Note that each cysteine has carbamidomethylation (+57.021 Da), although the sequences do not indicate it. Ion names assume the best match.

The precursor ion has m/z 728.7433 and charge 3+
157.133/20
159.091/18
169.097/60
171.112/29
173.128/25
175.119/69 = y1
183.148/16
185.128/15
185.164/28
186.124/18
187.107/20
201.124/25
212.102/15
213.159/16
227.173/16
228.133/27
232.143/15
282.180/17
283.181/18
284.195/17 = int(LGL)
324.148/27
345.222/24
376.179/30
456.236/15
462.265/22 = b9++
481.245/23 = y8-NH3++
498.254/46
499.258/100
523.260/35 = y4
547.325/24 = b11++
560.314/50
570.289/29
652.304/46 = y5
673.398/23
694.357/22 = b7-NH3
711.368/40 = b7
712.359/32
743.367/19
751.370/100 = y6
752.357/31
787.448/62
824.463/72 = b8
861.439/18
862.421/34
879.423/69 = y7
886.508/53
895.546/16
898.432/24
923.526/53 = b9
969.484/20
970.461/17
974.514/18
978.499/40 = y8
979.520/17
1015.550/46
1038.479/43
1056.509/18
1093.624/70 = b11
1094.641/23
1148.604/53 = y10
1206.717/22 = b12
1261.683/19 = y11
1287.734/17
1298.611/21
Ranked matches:
1. RAGLEPSLVLGLVQVESNFR, probability 99%
Modified residues: none
Formula: C97H162N28O29
Calculated mass: 2183.2063 Da
Explained intensity: 38%
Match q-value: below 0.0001
Organism: Cupriavidus metallidurans
Residues the ladder does not order: R1-S7, S17-F19

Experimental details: The sample was obtained from Cupriavidus metallidurans CH34. Conditions of this sample: medium: Tris-buffered mineral salt medium with sodium gluconate. The proteins underwent trypsin digestion. Run on Orbitrap Exploris 480, fragmented with HCD.